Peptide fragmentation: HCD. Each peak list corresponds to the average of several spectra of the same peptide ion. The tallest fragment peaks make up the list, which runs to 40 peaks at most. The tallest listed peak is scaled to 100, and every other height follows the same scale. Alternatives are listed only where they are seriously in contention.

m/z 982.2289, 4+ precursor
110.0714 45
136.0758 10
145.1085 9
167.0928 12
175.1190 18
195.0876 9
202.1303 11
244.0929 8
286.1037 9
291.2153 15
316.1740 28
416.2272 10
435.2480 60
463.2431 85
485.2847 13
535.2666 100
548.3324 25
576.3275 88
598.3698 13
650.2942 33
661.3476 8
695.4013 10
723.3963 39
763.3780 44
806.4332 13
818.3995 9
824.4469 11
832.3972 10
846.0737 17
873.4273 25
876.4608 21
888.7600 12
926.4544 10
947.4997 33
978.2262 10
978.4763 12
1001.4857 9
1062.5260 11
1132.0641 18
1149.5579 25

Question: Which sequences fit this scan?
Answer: [iTRAQ4plex]-GNFLFTSESVNEGHPDK[iTRAQ4plex]IC[Carbamidomethyl]DQISDAILDSC[Carbamidomethyl]LR 99%

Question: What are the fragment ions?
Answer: 110.0714 H immonium; 145.1085 intact tag; 167.0928 internal-GH-CO; 175.1190 y1; 195.0876 internal-GH; 202.1303 b1; 244.0929 internal-NE; 316.1740 b2; 435.2480 a3; 463.2431 b3; 485.2847 internal-PDK[iTRAQ4plex]; 535.2666 y4; 548.3324 a4; 576.3275 b4; 598.3698 internal-PDK[iTRAQ4plex]I; 650.2942 y5; 661.3476 internal-DK[iTRAQ4plex]IC[Carbamidomethyl]; 695.4013 a5; 723.3963 b5; 763.3780 y6; 806.4332 b6-H2O; 824.4469 b6; 832.3972 b14^2+; 846.0737 b20^3+; 873.4273 internal-PDK[iTRAQ4plex]IC[Carbamidomethyl]D; 876.4608 y7; 888.7600 b21^3+; 926.4544 b22^3+; 947.4997 y8; 1062.5260 y9; 1132.0641 y18^2+; 1149.5579 y10

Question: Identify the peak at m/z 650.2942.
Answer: The identity of the m/z 650.2942 peak is y5: the last 5 residues (DSCLR), charge 1+.

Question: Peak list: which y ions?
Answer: y1, y4, y5, y6, y7, y8, y9, y10 and y18.

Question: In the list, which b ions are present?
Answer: b1, b2, b3, b4, b5, b6, b14, b20, b21 and b22.